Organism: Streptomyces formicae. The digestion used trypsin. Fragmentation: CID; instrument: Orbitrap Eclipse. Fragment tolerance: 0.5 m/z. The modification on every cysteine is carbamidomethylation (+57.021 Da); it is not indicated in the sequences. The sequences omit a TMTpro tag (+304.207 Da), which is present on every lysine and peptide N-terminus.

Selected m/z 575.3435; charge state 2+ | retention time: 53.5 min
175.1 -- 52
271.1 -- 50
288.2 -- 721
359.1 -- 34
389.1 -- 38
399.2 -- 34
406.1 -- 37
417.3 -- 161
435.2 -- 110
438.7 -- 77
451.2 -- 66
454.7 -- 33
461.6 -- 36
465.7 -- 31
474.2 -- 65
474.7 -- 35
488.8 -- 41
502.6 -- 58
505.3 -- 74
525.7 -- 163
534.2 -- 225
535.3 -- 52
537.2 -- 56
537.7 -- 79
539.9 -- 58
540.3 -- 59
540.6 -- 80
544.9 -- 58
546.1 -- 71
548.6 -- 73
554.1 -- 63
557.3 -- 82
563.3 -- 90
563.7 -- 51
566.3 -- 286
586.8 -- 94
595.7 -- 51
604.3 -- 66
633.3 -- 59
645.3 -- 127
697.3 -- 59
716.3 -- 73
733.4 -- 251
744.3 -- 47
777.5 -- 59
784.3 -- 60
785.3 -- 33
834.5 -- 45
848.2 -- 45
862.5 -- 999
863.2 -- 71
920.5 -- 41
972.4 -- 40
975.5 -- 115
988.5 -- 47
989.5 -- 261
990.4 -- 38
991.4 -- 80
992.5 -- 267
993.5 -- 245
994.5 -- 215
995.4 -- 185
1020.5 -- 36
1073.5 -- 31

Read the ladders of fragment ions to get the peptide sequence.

Precursor record: m/z 575.3435 | charge 2+ | neutral mass 1148.672 Da.

Starting from water plus a proton (19.018), the y series reads from the C-terminus:
y1 175.1: +156.1 = R
y2 288.2: +113.1 = L/I
y3 417.3: +129.1 = E
y5 645.3: +228.0 = maybe D + L/I, or E + V, or M + P, or N + N; order not shown
The whole peptide (MH+) lies 504.4 above the last y ion, matching maybe A + E, or L/I + S, or T + V, after taking off the terminal +304.21; order not shown

b ions, from the N-terminus, starting at a proton (1.007):
b2 505.3: +504.3 = maybe A + E, or L/I + S, or T + V, after taking off the terminal +304.21; order not shown
b3 604.3: +99.0 = V
b4 733.4: +129.1 = E
b5 862.5: +129.1 = E
b6 975.5: +113.0 = L/I
From the last b ion to the whole peptide (MH+, less water): 156.2 = R

Putting the steps together: [gap 504.3]VEELR. This is not a full sequence. L = Leu or Ile.

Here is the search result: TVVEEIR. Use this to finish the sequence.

Gap 504.3 -> [TMTpro]-TV (504.323)
Its calculated mass is 1148.673 Da, and the precursor gives 1148.672.

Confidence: 0.99
Annotated peaks:
175.1  y1
271.1  y2-NH3
288.2  y2
399.2  y3-H2O
417.3  y3
505.3  b2
566.3  parent-H2O(2+)
604.3  b3
645.3  y5
733.4  b4
834.5  a5
862.5  b5
975.5  b6